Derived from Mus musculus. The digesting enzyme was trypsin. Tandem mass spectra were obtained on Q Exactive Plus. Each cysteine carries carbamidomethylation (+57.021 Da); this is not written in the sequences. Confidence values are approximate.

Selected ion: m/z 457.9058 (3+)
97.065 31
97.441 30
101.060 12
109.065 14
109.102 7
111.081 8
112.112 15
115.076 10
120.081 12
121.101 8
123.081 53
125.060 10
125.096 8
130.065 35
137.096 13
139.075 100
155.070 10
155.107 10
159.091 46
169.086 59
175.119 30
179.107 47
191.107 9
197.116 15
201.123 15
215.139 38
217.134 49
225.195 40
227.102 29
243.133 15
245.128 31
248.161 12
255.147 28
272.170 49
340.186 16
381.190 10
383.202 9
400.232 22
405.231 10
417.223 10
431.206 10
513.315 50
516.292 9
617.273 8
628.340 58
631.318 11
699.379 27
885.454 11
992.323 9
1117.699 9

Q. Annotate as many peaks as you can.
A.
y1+: 175.119
y2+: 272.170
y3+: 400.232
y4+: 513.315
y5+: 628.340
y6+: 699.379
y7+: 885.454
b2+: 243.133
b3+: 340.186
y2-NH3+: 255.147
y3-NH3+: 383.202
a2+: 215.139
internal PFW: 431.206
internal PFWAD: 617.273
immonium F: 120.081
immonium W: 159.091

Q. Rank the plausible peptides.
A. {"LEPFWADLQPR": "99%"}